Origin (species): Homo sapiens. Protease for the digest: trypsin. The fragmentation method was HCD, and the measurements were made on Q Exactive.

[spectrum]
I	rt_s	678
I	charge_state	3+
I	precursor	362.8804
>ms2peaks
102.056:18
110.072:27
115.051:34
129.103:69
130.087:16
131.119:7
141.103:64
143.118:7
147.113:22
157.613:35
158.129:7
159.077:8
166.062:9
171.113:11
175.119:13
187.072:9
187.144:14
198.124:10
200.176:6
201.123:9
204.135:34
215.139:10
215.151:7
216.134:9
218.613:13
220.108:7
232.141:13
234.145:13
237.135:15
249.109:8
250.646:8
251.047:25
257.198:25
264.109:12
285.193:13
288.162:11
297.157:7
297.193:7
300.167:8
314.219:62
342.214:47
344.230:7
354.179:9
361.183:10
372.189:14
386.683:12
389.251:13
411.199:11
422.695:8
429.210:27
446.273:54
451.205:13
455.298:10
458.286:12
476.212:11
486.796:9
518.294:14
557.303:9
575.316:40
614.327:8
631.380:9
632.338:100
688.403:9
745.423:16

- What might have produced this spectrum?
  NVKIEK(+114.04)NK (fairly high, 95%)

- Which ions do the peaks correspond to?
  147.11 y1, 632.34 y4, 745.42 y5, 486.80 y7++, 342.21 b3, 455.30 b4, 129.10 y1-H2O, 130.09 y1-NH3, 614.33 y4-H2O, 314.22 a3, 102.06 immonium E

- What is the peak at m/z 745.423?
  m/z: 745.423 | Ion: y5 | Description: the last 5 residues (IEKNK), charge 1+

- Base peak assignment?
  m/z: 632.338 | Ion: y4 | Description: the last 4 residues (EKNK), charge 1+